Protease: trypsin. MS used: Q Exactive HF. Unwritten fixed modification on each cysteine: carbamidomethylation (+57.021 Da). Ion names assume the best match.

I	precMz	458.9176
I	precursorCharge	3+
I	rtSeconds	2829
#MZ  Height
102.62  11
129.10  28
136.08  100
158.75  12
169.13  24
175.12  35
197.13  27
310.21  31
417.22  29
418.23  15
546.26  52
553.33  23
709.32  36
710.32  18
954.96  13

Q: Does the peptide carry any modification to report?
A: No modifications to list.

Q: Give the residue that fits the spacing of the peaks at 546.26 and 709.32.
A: The gap is 163.06, which matches tyrosine (Y), residue mass 163.06.

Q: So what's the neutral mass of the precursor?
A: M = (m/z − 1.00728) × 3 = 1373.731 Da.

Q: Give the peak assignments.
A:
| m/z | ion |
|---|---|
| 175.12 | y1 +R |
| 417.22 | y3 +NQ |
| 546.26 | y4 +E |
| 709.32 | y5 +Y |
| 553.33 | b5 |
| 169.13 | int. PV-CO |
| 197.13 | int. PV |
| 310.21 | int. PVL |
| 136.08 | immonium Y |

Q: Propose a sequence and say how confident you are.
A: DKPVLLYENQR
Assignment confidence: 99%
Not ruled out: none in contention